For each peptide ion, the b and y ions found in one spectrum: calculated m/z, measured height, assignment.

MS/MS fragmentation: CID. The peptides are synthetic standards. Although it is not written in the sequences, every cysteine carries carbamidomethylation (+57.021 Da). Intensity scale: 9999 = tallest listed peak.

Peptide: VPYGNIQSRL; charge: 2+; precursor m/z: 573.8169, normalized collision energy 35
197.128,300 b(2)
288.203,200 y(2)
360.192,200 b(3)
375.235,700 y(3)
417.213,200 b(4)
475.756,800 y(8)^2+
503.294,1500 y(4)
508.270,1500 b(9)^2+
524.283,9999 y(9)^2+
531.256,300 b(5)
616.378,600 y(5)
644.340,300 b(6)
730.421,500 y(6)
772.399,100 b(7)
787.442,1999 y(7)
950.505,2099 y(8)
1047.558,300 y(9)

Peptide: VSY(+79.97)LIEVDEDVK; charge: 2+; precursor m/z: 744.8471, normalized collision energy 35
246.181,300 y(2)
361.208,300 y(3)
417.198,100 y(7)^2+
430.137,1200 b(3)
473.740,300 y(8)^2+
490.251,1000 y(4)
530.282,300 y(9)^2+
543.221,2800 b(4)
605.278,5800 y(5)
651.797,1000 y(10)^2+
656.305,3100 b(5)
695.313,1800 y(11)^2+
704.346,4799 y(6)
785.348,1899 b(6)
833.389,9999 y(7)
884.417,2199 b(7)
946.473,3300 y(8)
999.443,600 b(8)
1059.557,2099 y(9)
1128.486,500 b(9)
1243.513,900 b(10)
1302.587,1500 y(10)
1342.581,1200 b(11)
1389.619,200 y(11)

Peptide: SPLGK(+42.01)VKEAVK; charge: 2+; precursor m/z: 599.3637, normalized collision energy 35
185.092,400 b(2)
246.181,800 y(2)
263.155,200 b(5)^2+
298.176,1100 b(3)
317.218,1700 y(3)
337.216,300 y(6)^2+
355.198,400 b(4)
422.269,300 y(7)^2+
441.258,200 b(8)^2+
446.261,2500 y(4)
450.779,2099 y(8)^2+
476.777,1000 b(9)^2+
507.321,7997 y(9)^2+
525.303,2300 b(5)
526.311,1100 b(10)^2+
555.848,5200 y(10)^2+
574.356,2900 y(5)
624.372,2900 b(6)
673.424,4299 y(6)
752.466,1200 b(7)
843.530,1899 y(7)
881.509,2700 b(8)
900.551,9999 y(8)
952.546,3401 b(9)
1013.635,2600 y(9)
1051.615,9301 b(10)

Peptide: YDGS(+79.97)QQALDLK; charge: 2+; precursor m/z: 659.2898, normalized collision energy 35
260.197,7099 y(2)
279.098,2700 b(2)
280.176,600 y(5)^2+
336.119,1100 b(3)
344.205,1000 y(6)^2+
375.224,9999 y(3)
488.308,5297 y(4)
491.734,800 y(8)^2+
503.117,1300 b(4)
520.245,1200 y(9)^2+
559.345,5200 y(5)
577.758,1200 y(10)^2+
631.176,7797 b(5)
687.404,2199 y(6)
759.234,3100 b(6)
815.462,1000 y(7)
830.272,1400 b(7)
943.356,2700 b(8)
982.461,700 y(8)
1039.482,2199 y(9)
1058.383,4899 b(9)
1154.509,200 y(10)
1171.467,1300 b(10)

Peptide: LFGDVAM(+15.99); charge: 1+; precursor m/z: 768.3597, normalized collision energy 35
237.090,900 y(2)
261.160,300 b(2)
318.181,200 b(3)
336.159,1000 y(3)
433.208,2099 b(4)
451.186,500 y(4)
508.207,2800 y(5)
532.277,8300 b(5)
603.314,9999 b(6)
655.276,800 y(6)

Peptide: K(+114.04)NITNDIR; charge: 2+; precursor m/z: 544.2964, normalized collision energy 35
175.119,800 y(1)
288.203,9999 y(2)
357.188,700 b(2)
403.230,500 y(3)
470.272,1999 b(3)
517.273,800 y(4)
571.320,400 b(4)
618.321,3501 y(5)
685.363,300 b(5)
731.405,3100 y(6)
800.390,7699 b(6)
845.448,500 y(7)
913.474,700 b(7)

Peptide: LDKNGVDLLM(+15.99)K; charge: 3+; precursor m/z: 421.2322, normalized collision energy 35
147.113,290 y(1)
229.118,1739 b(2)
260.662,1160 y(4)^2+
294.148,1014 y(2)
314.177,2610 b(6)^2+
318.175,1594 y(5)^2+
357.213,290 b(3)
367.709,290 y(6)^2+
371.690,2754 b(7)^2+
396.220,290 y(7)^2+
407.232,5361 y(3)
428.232,145 b(8)^2+
453.242,290 y(8)^2+
471.256,580 b(4)
484.774,145 b(9)^2+
517.289,5654 y(9)^2+
520.316,2610 y(4)
528.278,435 b(5)
558.292,580 b(10)^2+
574.803,9999 y(10)^2+
627.346,1305 b(6)
635.343,9564 y(5)
742.373,870 b(7)
855.457,145 b(8)
905.476,145 y(8)

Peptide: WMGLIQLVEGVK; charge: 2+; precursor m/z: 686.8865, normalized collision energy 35
303.203,800 y(3)
318.127,1400 b(2)
375.149,1300 b(3)
386.732,100 y(7)^2+
432.245,1100 y(4)
443.274,200 y(8)^2+
488.233,1500 b(4)
531.314,1200 y(5)
593.847,100 y(11)^2+
601.317,1700 b(5)
644.398,1200 y(6)
729.375,700 b(6)
772.456,3899 y(7)
842.459,700 b(7)
885.540,6000 y(8)
941.528,800 b(8)
998.624,800 y(9)
1055.646,9999 y(10)
1070.570,900 b(9)
1127.592,200 b(10)
1186.686,600 y(11)
1226.660,3300 b(11)

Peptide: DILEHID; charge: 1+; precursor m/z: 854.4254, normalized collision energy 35
342.202,100 b(3)
384.188,1200 y(3)
471.245,300 b(4)
513.230,900 y(4)
608.304,5600 b(5)
626.314,900 y(5)
721.388,9999 b(6)
739.398,1000 y(6)

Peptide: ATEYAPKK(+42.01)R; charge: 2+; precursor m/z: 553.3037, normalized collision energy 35
173.092,200 b(2)
175.119,200 y(1)
285.690,900 y(4)^2+
302.135,600 b(3)
321.208,400 y(5)^2+
345.224,400 y(2)
402.740,3601 y(6)^2+
465.198,800 b(4)
466.248,200 b(8)^2+
467.261,2300 y(7)^2+
473.319,400 y(3)
517.785,3501 y(8)^2+
536.235,1600 b(5)
570.372,9999 y(4)
641.409,3999 y(5)
804.473,2400 y(6)
931.488,300 b(8)
933.515,900 y(7)

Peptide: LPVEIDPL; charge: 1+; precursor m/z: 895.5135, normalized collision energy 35
310.213,200 b(3)
439.255,1800 b(4)
457.266,100 y(4)
552.339,1400 b(5)
586.308,100 y(5)
667.366,9999 b(6)
764.419,700 b(7)
782.429,200 y(7)

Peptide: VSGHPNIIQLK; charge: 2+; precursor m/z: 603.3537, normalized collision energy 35
260.197,400 y(2)
353.188,1700 b(7)^2+
381.188,2400 b(4)
388.255,400 y(3)
413.263,300 y(7)^2+
473.759,700 b(9)^2+
478.241,200 b(5)
481.793,1400 y(8)^2+
501.340,800 y(4)
510.303,1800 y(9)^2+
530.301,300 b(10)^2+
553.819,1999 y(10)^2+
592.284,1100 b(6)
614.424,500 y(5)
705.368,1100 b(7)
728.466,400 y(6)
818.452,1100 b(8)
825.519,9999 y(7)
946.510,1400 b(9)
962.578,200 y(8)
1019.600,300 y(9)
1059.595,900 b(10)